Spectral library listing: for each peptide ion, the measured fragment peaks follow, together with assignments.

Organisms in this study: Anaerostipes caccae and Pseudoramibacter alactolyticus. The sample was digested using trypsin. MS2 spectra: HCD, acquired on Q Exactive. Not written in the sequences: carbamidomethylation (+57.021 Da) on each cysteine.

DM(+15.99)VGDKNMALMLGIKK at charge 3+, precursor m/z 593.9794
{129.0934, 7}
{129.1023, 100} (y1-H2O)
{130.0858, 12} (y1-NH3)
{136.0753, 24}
{141.1017, 7}
{143.1174, 12}
{147.1124, 20} (y1)
{152.0703, 7}
{169.0974, 7}
{171.0766, 13}
{171.1125, 8}
{173.1281, 8}
{175.1189, 9}
{182.0448, 41}
{187.1075, 6}
{199.0714, 8} (b2-CH4SO)
{199.1813, 7}
{201.1232, 6}
{215.1388, 13}
{217.1367, 8}
{226.1183, 12}
{230.1134, 7}
{235.1449, 8}
{244.1676, 6}
{245.1326, 7}
{246.0428, 12}
{251.1496, 7}
{263.0701, 43} (b2)
{270.1801, 7}
{275.2079, 20} (y2)
{302.1526, 10} (MLG internal)
{355.0706, 12}
{356.0704, 23}
{384.1880, 8}
{415.2410, 8} (LMLG internal)
{416.1883, 19}
{416.4161, 7}
{445.3154, 28} (y4)
{499.2987, 12}
{558.3979, 40} (y5)
{569.2021, 7}
{569.2864, 7}
{617.2662, 8}
{623.8812, 6}
{662.2878, 8} (b6)
{689.4395, 40} (y6)
{709.9005, 9} (y13++)
{710.4009, 9} (y13++ isotope)
{716.3411, 11}
{759.4296, 11} (y14++)
{776.3250, 25} (b7)
{777.3404, 10}
{802.5226, 40} (y7)
{852.9716, 7}
{873.5611, 19} (y8)
{885.4964, 8}
{886.5034, 11}
{907.3679, 10} (b8)
{924.4885, 11}
{927.4933, 7}
{978.4069, 23} (b9)
{1004.6005, 10} (y9)
{1056.5146, 8}
{1257.7152, 7}
Confidence in the match: 99%